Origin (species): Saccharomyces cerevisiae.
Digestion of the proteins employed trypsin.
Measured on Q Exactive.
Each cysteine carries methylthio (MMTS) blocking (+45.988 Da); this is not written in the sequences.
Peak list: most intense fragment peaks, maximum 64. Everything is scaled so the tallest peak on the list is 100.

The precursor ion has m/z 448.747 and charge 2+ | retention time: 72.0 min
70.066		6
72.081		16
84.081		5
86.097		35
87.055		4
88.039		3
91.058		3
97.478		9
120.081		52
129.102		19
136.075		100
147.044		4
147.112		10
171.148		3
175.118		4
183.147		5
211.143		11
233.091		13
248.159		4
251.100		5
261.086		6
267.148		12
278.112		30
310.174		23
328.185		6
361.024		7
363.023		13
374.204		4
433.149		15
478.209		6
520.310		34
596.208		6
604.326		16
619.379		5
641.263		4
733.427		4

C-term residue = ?
Residue: lysine (K).

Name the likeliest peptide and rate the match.
1) YNVPIYK | 0.99

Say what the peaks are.
ion	m/z
immonium P	70.07
immonium V	72.08
immonium K-NH3	84.08
immonium L/I	86.10
immonium N	87.06
y1-H2O	129.10
immonium Y	136.08
y1	147.11
PI-CO internal	183.15
PI internal	211.14
b2-NH3	261.09
b2	278.11
y2	310.17
PIY internal	374.20
y4	520.31
y5	619.38
y6	733.43

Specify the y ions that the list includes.
y1, y2, y4, y5 and y6.

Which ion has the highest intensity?
The signal at m/z 136.075 corresponds to immonium Y, namely the immonium ion of tyrosine.

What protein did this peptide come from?
Seventh homolog of septin 1 (SHS1, Q07657), residues 241 to 247.